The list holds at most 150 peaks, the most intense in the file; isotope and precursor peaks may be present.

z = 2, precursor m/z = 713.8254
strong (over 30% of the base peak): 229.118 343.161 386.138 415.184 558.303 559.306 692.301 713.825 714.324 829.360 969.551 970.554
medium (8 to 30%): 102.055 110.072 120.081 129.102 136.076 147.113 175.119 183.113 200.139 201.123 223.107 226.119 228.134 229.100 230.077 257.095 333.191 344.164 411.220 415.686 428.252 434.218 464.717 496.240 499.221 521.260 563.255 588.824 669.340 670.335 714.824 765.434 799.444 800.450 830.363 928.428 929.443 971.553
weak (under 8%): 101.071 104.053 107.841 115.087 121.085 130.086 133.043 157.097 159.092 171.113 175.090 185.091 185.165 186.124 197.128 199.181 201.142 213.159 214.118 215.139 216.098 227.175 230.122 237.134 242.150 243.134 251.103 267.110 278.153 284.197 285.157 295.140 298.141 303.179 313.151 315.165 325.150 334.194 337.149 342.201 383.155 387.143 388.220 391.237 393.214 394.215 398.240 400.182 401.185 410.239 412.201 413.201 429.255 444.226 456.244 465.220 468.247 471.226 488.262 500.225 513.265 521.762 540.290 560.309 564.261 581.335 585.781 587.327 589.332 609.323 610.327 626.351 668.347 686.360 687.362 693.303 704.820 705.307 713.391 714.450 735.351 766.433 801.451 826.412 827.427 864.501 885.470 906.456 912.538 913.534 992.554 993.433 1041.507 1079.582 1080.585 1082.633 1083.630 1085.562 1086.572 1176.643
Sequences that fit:
#1 C[+39.9949]IELVHEEMQR - medium, 75%
Assignments:
m/z 101.071: immonium Q
m/z 102.055: immonium E
m/z 104.053: immonium M
m/z 110.072: immonium H
m/z 175.119: y1
m/z 229.100: a2
m/z 257.095: b2
m/z 303.179: y2
m/z 342.201: int ELV
m/z 386.138: b3
m/z 387.143: b3 isotope
m/z 415.184: y6(2+)
m/z 415.686: y6(2+) isotope
m/z 434.218: y3
m/z 464.717: y7(2+)
m/z 465.220: y7(2+) isotope
m/z 471.226: a4
m/z 499.221: b4
m/z 500.225: b4 isotope
m/z 521.260: y8(2+)
m/z 521.762: y8(2+) isotope
m/z 563.255: y4
m/z 564.261: y4 isotope
m/z 585.781: y9(2+)
m/z 692.301: y5
m/z 693.303: y5 isotope
m/z 704.820: precursor-H2O(2+)
m/z 705.307: precursor-NH3(2+)
m/z 713.825: precursor(2+)
m/z 714.324: precursor(2+) isotope
m/z 714.824: precursor(2+) 2nd isotope
m/z 735.351: b6
m/z 829.360: y6
m/z 830.363: y6 isotope
m/z 928.428: y7
m/z 993.433: b8
m/z 1041.507: y8

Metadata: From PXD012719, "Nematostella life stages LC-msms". The biological material was derived from Nematostella vectensis. Protease: trypsin. The fragmentation method was HCD, and the measurements were made on Q Exactive.